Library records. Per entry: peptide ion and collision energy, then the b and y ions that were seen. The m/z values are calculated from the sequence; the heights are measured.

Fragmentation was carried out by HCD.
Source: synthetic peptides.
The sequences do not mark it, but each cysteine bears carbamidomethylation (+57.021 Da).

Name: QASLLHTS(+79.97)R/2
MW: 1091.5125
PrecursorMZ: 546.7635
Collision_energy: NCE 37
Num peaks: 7
175.119 41 y(1)
200.103 31 b(2)
287.135 18 b(3)
447.216 8 y(7)²⁺
580.224 5 y(4)
751.410 100 b(7)
893.424 7 y(7)

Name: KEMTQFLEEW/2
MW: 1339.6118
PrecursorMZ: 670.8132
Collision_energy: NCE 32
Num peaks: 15
205.097 100 y(1)
258.145 5 b(2)
309.649 2 b(5)²⁺
334.140 12 y(2)
383.184 3 b(6)²⁺
389.185 9 b(3)
439.726 2 b(7)²⁺
463.182 5 y(3)
576.266 2 y(4)
618.292 28 b(5)
723.335 3 y(5)
765.360 52 b(6)
878.444 39 b(7)
1007.487 44 b(8)
1136.529 38 b(9)

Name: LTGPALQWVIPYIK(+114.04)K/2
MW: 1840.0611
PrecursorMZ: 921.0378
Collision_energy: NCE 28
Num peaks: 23
147.113 2 y(1)
215.139 2 b(2)
389.251 22 y(2)
440.250 16 b(5)
502.335 8 y(3)
553.334 15 b(6)
665.398 3 y(4)
681.393 14 b(7)
762.451 100 y(5)
785.461 14 y(12)²⁺
813.972 24 y(13)²⁺
864.496 6 y(14)²⁺
867.472 8 b(8)
875.535 40 y(6)
966.541 16 b(9)
974.603 29 y(7)
1079.625 18 b(10)
1160.683 52 y(8)
1288.741 33 y(9)
1339.741 2 b(12)
1401.825 10 y(10)
1452.825 3 b(13)
1472.862 2 y(11)

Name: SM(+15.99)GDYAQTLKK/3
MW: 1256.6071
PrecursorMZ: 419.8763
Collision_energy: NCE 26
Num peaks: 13
147.113 30 y(1)
235.075 17 b(2)
275.208 11 y(2)
388.292 11 y(3)
426.253 35 y(7)²⁺
483.766 8 y(8)²⁺
489.340 42 y(4)
512.277 100 y(9)²⁺
570.186 19 b(5)
585.795 16 y(10)²⁺
617.398 25 y(5)
688.435 18 y(6)
851.499 5 y(7)